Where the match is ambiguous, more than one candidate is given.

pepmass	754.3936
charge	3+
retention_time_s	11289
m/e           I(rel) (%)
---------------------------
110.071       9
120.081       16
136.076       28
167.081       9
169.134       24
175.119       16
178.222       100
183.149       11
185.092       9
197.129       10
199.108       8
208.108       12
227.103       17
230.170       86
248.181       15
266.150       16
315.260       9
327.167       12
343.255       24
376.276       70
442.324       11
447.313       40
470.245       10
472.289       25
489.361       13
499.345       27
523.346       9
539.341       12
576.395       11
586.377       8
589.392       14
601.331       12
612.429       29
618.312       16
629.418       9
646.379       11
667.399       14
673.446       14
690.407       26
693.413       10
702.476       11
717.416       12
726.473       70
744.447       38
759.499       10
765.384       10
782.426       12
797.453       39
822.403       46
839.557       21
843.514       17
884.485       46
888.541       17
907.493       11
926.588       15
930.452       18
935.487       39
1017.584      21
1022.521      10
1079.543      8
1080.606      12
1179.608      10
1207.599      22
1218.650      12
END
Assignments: 376.276: y1 +K[+229.1629]; 447.313: y2 +A; 343.255: b1 +[+229.1629]-L; 618.312: b3 +C[+57.0215]D; 765.384: b4 +F; 822.403: b5 +G; 935.487: b6 +I; 1022.521: b7 +S; 1079.543: b8 +G; 1207.599: b9 +Q; 629.418: y4-H3PO4; 744.447: y5-H3PO4; 843.514: y6-H3PO4; 315.260: a1; 907.493: a6; 1179.608: a9; 120.081: imm. F; 230.170: cleaved tag
Putative peptide: [+229.1629]-LC[+57.0215]DFGISGQLVDS[+79.9663]IAK[+229.1629] (confidence 0.99)
Theoretical neutral mass: 2260.1580 Da
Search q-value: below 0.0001
From protein: Dual specificity mitogen-activated protein kinase kinase 4 (Map2k4, P47809)
Position in protein: 243-258
Stretches of unproven order: C2-D3, L10-I14

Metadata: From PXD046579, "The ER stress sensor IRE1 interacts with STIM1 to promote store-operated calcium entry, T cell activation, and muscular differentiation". Sample species: Mus musculus. Sample conditions: strain: mouse embryonic fibroblasts; material: cells; medium: 25 mM glucose medium; extract: Fe-NTA phosphopeptide enrichment; mixed genotypes: IRE1 knockout and IRE1 knockout with IRE1-HA re-expression. The protease here was trypsin. Fragmentation by HCD; spectra measured on Orbitrap Fusion Lumos.